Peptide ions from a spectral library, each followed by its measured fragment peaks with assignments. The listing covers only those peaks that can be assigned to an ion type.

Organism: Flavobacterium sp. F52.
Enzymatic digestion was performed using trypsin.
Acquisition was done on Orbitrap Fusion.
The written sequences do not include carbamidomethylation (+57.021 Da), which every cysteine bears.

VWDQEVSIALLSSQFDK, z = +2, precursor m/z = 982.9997
moz 258.164 relInt 59 id a2
moz 262.142 relInt 61 id y2
moz 286.157 relInt 222 id b2
moz 357.175 relInt 61 id int. QEV
moz 373.136 relInt 259 id int. DQE
moz 401.183 relInt 264 id b3
moz 430.174 relInt 67 id int. WDQ
moz 472.202 relInt 240 id int. DQEV
moz 529.242 relInt 218 id b4
moz 537.268 relInt 94 id y4
moz 559.212 relInt 98 id int. WDQE
moz 624.296 relInt 411 id y5
moz 630.287 relInt 153 id a5
moz 640.276 relInt 46 id b5-H2O
moz 641.256 relInt 94 id b5-NH3
moz 658.282 relInt 739 id b5
moz 711.328 relInt 999 id y6
moz 729.359 relInt 113 id a6
moz 740.336 relInt 63 id b6-NH3
moz 757.349 relInt 679 id b6
moz 774.404 relInt 55 id y14-NH3(2+)
moz 782.911 relInt 77 id y14(2+)
moz 824.414 relInt 492 id y7
moz 826.364 relInt 64 id b7-H2O
moz 840.418 relInt 135 id y15(2+)
moz 844.377 relInt 154 id b7
moz 933.469 relInt 89 id y16(2+)
moz 937.492 relInt 224 id y8
moz 939.455 relInt 294 id b8-H2O
moz 973.989 relInt 94 id precursor-H2O(2+)
moz 974.492 relInt 125 id precursor-NH3(2+)
moz 1008.533 relInt 812 id y9
moz 1028.506 relInt 84 id b9
moz 1121.610 relInt 127 id y10
moz 1141.589 relInt 100 id b10
moz 1208.648 relInt 444 id y11
moz 1307.721 relInt 57 id y12
moz 1436.757 relInt 46 id y13
Assignment confidence: secure, 99%

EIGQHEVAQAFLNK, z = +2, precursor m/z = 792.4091
moz 244.132 relInt 101 id y2-NH3
moz 261.155 relInt 129 id y2
moz 299.169 relInt 71 id int. IGQ
moz 374.240 relInt 121 id y3
moz 496.741 relInt 127 id b9(2+)
moz 521.316 relInt 58 id y4
moz 532.262 relInt 62 id b10(2+)
moz 537.274 relInt 64 id a5
moz 565.270 relInt 99 id b5
moz 578.801 relInt 135 id y10(2+)
moz 592.343 relInt 90 id y5
moz 605.793 relInt 51 id b11(2+)
moz 606.300 relInt 53 id b11(2+) 13C
moz 662.333 relInt 75 id b12(2+)
moz 671.351 relInt 234 id y12(2+)
moz 671.851 relInt 354 id y12(2+) 13C
moz 676.307 relInt 127 id b6-H2O
moz 694.310 relInt 273 id b6
moz 720.408 relInt 73 id y6
moz 727.889 relInt 97 id y13(2+)
moz 775.385 relInt 180 id b7-H2O
moz 783.405 relInt 860 id precursor-H2O(2+)
moz 783.906 relInt 999 id precursor-NH3(2+)
moz 890.505 relInt 169 id y8
moz 1019.545 relInt 96 id y9
moz 1063.516 relInt 65 id b10
moz 1156.611 relInt 40 id y10
moz 1210.583 relInt 53 id b11
Assignment confidence: secure, 99%

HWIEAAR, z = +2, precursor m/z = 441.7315
moz 296.149 relInt 141 id a2
moz 317.194 relInt 54 id y3
moz 324.147 relInt 110 id b2
moz 428.226 relInt 21 id y4-H2O
moz 429.210 relInt 95 id y4-NH3
moz 437.228 relInt 26 id b3
moz 446.236 relInt 113 id y4
moz 559.318 relInt 858 id y5
moz 745.397 relInt 999 id y6
Assignment confidence: probable, 95%

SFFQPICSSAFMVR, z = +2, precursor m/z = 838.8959
moz 235.108 relInt 156 id b2
moz 276.134 relInt 396 id int. FQ
moz 371.172 relInt 35 id int. PIC
moz 382.177 relInt 470 id b3
moz 399.202 relInt 257 id y7(2+)
moz 482.238 relInt 64 id a4
moz 510.233 relInt 460 id b4
moz 535.766 relInt 38 id y9(2+)
moz 552.294 relInt 68 id y4
moz 584.284 relInt 859 id y10(2+)
moz 589.276 relInt 34 id b5-H2O
moz 607.280 relInt 61 id b5
moz 623.333 relInt 34 id y5
moz 639.308 relInt 208 id y11-H2O(2+)
moz 648.312 relInt 241 id y11(2+)
moz 713.330 relInt 113 id y12-NH3(2+)
moz 720.367 relInt 79 id b6
moz 721.847 relInt 99 id y12(2+)
moz 722.348 relInt 131 id y12(2+) 13C
moz 797.393 relInt 240 id y7
moz 829.892 relInt 46 id precursor-H2O(2+)
moz 957.426 relInt 318 id y8
moz 1070.508 relInt 91 id y9
moz 1167.565 relInt 999 id y10
moz 1295.631 relInt 43 id y11
Assignment confidence: secure, 99%

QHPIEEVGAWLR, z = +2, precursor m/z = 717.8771
moz 248.117 relInt 40 id b2-H2O
moz 249.099 relInt 136 id b2-NH3
moz 266.126 relInt 173 id b2
moz 340.187 relInt 18 id int. PIE
moz 346.147 relInt 15 id b3-NH3
moz 363.172 relInt 20 id b3
moz 459.233 relInt 28 id b4-NH3
moz 536.794 relInt 22 id y9(2+)
moz 545.314 relInt 45 id y4
moz 585.318 relInt 251 id y10(2+)
moz 588.279 relInt 33 id b5-NH3
moz 602.338 relInt 67 id y5
moz 605.303 relInt 27 id b5
moz 644.838 relInt 35 id y11-H2O(2+)
moz 653.845 relInt 94 id y11(2+)
moz 701.409 relInt 56 id y6
moz 708.870 relInt 596 id precursor-H2O(2+)
moz 709.367 relInt 999 id precursor-NH3(2+)
moz 734.349 relInt 13 id b6
moz 816.385 relInt 25 id b7-NH3
moz 830.452 relInt 91 id y7
moz 959.491 relInt 125 id y8
moz 1072.580 relInt 29 id y9
moz 1169.630 relInt 412 id y10
Assignment confidence: secure, 99%